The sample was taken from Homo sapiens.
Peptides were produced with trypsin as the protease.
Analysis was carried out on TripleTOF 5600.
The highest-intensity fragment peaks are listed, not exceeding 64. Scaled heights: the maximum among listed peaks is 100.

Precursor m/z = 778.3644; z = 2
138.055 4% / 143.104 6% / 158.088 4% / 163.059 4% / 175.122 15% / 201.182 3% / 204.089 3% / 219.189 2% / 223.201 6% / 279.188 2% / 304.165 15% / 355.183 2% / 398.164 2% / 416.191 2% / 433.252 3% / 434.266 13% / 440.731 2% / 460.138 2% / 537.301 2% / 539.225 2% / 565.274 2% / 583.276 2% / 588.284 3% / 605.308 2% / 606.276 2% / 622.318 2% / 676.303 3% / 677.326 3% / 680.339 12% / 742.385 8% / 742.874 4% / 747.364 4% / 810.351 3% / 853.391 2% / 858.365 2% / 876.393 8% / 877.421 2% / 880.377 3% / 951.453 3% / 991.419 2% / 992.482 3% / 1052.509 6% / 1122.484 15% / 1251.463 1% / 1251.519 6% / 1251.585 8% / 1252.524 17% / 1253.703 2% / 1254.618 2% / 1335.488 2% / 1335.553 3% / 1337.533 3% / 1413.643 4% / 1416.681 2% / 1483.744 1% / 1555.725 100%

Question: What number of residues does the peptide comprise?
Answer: The peptide has 11 residues.

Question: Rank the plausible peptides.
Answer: [+304.2054]-EMDEAATAEER, 99%

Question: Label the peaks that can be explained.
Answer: 1122.484: y10 | 304.165: y2 | 175.122: y1 | 434.266: b1 | 680.339: b3 | 876.393: y8 | 1052.509: b7 | 747.364: y7 | 951.453: b6 | 537.301: a2 | 991.419: y9

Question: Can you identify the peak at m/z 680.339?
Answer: Ion: b3. m/z: 680.339. Corresponds to the first 3 residues (EMD), charge 1+.